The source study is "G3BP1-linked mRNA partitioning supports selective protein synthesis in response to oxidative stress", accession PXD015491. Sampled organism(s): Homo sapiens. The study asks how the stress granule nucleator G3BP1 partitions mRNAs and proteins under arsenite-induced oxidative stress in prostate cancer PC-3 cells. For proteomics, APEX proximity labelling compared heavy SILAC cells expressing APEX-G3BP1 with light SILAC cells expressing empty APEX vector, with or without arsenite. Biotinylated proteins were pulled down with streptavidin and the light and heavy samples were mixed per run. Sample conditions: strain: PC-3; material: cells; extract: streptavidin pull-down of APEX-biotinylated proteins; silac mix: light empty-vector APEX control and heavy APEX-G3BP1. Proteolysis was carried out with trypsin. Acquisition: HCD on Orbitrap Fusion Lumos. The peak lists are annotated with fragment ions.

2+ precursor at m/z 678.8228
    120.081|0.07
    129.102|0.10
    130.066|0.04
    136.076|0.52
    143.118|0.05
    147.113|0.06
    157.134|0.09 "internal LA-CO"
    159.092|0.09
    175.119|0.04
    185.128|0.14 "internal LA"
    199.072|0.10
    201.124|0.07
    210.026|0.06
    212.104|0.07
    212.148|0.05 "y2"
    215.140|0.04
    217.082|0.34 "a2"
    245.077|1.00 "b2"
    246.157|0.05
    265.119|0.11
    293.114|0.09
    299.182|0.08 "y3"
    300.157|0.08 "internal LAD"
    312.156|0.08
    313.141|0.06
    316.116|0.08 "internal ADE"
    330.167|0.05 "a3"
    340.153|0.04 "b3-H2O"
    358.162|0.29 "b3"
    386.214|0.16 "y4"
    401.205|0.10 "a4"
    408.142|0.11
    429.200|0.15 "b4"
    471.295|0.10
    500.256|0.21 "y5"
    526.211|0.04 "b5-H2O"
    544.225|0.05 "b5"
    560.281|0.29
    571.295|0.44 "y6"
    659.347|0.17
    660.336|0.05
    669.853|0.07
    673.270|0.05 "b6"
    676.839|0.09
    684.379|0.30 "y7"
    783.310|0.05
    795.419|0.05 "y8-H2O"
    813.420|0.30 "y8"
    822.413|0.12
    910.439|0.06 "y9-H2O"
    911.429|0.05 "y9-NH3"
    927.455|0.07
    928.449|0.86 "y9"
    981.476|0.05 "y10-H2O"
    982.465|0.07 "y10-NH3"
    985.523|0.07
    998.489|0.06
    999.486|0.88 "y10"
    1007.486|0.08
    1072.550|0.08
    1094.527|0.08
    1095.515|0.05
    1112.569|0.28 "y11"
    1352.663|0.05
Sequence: DELADEIANSSGK[Label:13C(6)15N(2)]
Probability: 99%
Modified residues: a heavy SILAC label on K13
Molecular formula: C48[13C]6H89N13[15N]2O25
Calculated mass: 1355.6296 Da
Error: +1.1 ppm
Precursor neutral mass: 1355.631 Da
Stretches of unproven order: D1-E2, G12-K13